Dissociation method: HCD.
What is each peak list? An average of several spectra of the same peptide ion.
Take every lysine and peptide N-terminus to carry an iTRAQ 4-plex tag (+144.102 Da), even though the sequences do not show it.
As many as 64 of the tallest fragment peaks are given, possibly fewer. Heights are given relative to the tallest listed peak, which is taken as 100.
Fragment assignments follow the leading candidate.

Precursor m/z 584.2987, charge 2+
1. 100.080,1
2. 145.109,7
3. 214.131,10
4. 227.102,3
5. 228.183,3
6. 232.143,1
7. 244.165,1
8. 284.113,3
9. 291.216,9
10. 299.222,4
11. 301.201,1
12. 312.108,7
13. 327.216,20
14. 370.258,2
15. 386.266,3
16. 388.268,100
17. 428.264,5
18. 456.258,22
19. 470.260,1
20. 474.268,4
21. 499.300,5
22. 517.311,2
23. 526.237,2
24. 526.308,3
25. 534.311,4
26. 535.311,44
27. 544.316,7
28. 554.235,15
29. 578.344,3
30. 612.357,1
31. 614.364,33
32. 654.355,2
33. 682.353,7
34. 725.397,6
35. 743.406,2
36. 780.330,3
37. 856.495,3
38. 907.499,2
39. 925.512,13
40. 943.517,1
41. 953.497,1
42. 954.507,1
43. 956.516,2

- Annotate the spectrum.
  291.216  y1 +K
388.268  y2 +P
517.311  y3 +E
614.364  y4 +P
743.406  y5 +E
856.495  y6 +L
312.108  b1 +S(+79.97)
554.235  b3 +LE
780.330  b5 +PE
370.258  y2-H2O
499.300  y3-H2O
725.397  y5-H2O
327.216  b2-H3PO4
456.258  b3-H3PO4
682.353  b5-H3PO4
284.113  a1
526.237  a3
535.311  p-H3PO4^2
227.102  internal EP
145.109  cleaved tag

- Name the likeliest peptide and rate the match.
  S(+79.97)LEPEPK
Probability: 99%